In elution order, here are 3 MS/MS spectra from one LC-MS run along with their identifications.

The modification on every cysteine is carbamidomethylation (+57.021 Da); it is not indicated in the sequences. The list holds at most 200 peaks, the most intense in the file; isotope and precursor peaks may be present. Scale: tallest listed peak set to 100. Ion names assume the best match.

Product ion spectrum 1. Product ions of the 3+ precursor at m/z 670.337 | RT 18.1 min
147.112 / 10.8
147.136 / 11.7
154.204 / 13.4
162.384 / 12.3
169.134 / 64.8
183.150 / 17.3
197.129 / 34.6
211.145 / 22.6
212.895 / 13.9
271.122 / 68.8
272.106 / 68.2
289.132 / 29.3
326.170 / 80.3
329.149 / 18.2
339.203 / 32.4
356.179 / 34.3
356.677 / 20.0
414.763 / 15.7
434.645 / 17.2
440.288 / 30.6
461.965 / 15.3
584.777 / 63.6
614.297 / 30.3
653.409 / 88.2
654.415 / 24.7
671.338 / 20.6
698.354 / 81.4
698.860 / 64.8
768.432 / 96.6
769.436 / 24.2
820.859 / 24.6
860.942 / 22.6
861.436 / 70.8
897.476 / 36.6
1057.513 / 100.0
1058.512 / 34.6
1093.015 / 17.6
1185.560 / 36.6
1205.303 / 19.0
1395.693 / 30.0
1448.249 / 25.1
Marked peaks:
mz,ion
147.112,y1
440.288,y4
653.409,y6
768.432,y7
897.476,y8
1057.513,y9
1185.560,y10
1395.693,y12
698.354,y12^2
860.942,y15^2
289.132,b2
614.297,b5
356.179,b6^2
584.777,y10-17^2
271.122,b2-18
272.106,b2-17
169.134,PV-28 internal
183.150,PL-28 internal
197.129,PV internal
211.145,PL internal
326.170,PVE internal
339.203,PLQ internal
356.677,b6^2 iso1
654.415,y6 iso1
698.860,y12^2 iso1
769.436,y7 iso1
1058.512,y9 iso1
Rank 1: CKPVEPLQCEN(deam)GRPPVK, probability 99%

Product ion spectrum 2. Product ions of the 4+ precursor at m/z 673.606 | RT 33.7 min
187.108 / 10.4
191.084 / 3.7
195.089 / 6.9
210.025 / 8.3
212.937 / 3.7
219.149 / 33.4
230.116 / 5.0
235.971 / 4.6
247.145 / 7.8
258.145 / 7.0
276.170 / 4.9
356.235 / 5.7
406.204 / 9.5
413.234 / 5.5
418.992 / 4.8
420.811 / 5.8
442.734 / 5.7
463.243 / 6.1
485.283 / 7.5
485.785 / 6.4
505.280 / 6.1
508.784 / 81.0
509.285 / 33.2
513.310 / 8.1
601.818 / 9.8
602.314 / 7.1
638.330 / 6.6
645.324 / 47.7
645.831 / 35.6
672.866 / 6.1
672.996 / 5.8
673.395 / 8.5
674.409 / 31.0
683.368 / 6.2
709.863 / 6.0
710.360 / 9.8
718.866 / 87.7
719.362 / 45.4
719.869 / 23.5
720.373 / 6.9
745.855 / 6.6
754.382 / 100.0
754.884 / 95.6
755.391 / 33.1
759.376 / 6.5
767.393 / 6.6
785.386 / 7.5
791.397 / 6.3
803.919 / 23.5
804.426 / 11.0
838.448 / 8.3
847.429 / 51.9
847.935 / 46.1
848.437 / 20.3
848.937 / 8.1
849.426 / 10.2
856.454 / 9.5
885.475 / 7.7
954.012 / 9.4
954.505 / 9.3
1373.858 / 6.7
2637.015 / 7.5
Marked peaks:
mz,ion
406.204,y4
505.280,y5
508.784,y9^2
601.818,y11^2
645.324,y12^2
718.866,y13^2
754.382,y14^2
803.919,y15^2
847.429,y16^2
247.145,b2
785.386,b7
442.734,b8^2
195.089,y4-17^2
885.475,y8-17
709.863,y13-18^2
710.360,y13-17^2
767.393,b7-18
219.149,a2
276.170,a3
187.108,SV internal
258.145,SVA internal
509.285,y9^2 iso1
602.314,y11^2 iso1
645.831,y12^2 iso1
719.362,y13^2 iso1
719.869,y13^2 iso2
720.373,y13^2 iso3
754.884,y14^2 iso1
755.391,y14^2 iso2
804.426,y15^2 iso1
847.935,y16^2 iso1
848.437,y16^2 iso2
848.937,y16^2 iso3
Rank 1: FVGHTKDVLSVAFSADNRQIVSGSR as its M+1 isotope, probability 99%

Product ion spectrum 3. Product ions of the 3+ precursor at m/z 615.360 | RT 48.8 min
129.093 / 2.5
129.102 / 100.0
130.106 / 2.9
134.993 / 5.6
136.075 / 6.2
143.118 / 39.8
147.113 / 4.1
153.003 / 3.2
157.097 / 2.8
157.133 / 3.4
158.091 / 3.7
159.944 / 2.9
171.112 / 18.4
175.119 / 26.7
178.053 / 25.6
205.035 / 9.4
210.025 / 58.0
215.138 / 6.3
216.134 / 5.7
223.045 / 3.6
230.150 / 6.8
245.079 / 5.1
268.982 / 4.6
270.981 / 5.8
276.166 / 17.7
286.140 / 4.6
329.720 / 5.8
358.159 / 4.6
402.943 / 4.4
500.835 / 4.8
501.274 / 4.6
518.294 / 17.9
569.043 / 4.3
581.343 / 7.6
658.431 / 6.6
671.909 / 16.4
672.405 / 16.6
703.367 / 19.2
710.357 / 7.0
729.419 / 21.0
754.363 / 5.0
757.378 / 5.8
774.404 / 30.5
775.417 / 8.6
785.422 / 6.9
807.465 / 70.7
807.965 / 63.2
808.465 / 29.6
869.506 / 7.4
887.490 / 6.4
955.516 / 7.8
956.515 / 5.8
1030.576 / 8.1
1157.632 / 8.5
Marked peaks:
mz,ion
175.119,y1
658.431,y5
329.720,y5^2
671.909,y11^2
729.419,y12^2
807.465,y14^2
581.343,y15^3
230.150,b2
501.274,b5
158.091,y1-17
869.506,y7-17
358.159,DEL internal
672.405,y11^2 iso1
807.965,y14^2 iso1
808.465,y14^2 iso2
Rank 1: TKGVDELTIIDILTRR as its M+1 isotope, probability 90%

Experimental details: Species: Salmo salar. Sample conditions: material: skin mucus; time: 7 weeks of feeding. The digestion used trypsin. Mass spectrometer Q Exactive, fragmentation HCD.